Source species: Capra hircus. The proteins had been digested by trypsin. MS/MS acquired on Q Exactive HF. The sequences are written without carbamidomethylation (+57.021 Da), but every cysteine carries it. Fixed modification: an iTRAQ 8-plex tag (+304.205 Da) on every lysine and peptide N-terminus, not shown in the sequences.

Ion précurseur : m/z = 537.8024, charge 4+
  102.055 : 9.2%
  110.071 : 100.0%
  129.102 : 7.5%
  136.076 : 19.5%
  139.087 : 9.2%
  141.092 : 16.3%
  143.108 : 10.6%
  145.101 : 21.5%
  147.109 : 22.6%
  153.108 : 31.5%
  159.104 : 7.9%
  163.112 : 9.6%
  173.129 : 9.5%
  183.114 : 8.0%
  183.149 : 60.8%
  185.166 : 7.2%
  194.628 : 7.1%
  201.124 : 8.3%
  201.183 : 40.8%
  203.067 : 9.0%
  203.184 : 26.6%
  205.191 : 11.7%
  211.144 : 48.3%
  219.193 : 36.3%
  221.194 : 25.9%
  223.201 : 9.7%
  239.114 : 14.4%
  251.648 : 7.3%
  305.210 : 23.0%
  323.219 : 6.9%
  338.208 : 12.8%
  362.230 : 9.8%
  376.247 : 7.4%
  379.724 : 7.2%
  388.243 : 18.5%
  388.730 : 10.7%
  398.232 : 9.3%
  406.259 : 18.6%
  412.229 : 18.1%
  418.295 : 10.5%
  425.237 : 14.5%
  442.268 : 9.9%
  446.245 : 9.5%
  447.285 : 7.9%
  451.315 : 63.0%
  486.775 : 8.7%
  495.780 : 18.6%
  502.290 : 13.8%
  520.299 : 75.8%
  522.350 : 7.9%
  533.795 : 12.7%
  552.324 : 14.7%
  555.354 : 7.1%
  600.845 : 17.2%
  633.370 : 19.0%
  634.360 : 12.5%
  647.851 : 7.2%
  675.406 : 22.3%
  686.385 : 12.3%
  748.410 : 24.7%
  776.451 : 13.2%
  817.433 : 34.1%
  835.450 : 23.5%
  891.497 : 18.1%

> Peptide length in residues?
A total of 14 residues.

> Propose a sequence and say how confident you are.
TNLDSLPLVDTHSK
ID confidence: 90%

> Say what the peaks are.
451.315: y(1), 675.406: y(3), 338.208: y(3)++, 776.451: y(4), 388.730: y(4)++, 891.497: y(5), 446.245: y(5)++, 495.780: y(6)++, 552.324: y(7)++, 600.845: y(8)++, 406.259: b(1), 520.299: b(2), 748.410: b(4), 835.450: b(5), 379.724: y(4)-H2O++, 486.775: y(6)-H2O++, 502.290: b(2)-H2O, 817.433: b(5)-H2O, 173.129: internal SL-CO, 183.114: internal SL-H2O, 183.149: internal LP-CO, 201.124: internal SL, 203.067: internal DS, 211.144: internal LP, 239.114: internal TH, 425.237: internal PLVD, 110.071: imm H, 305.210: tag ion

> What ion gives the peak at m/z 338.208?
The signal at m/z 338.208 is annotated y(3)++: the last 3 residues (HSK), charge 2+.

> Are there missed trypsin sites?
No site was missed.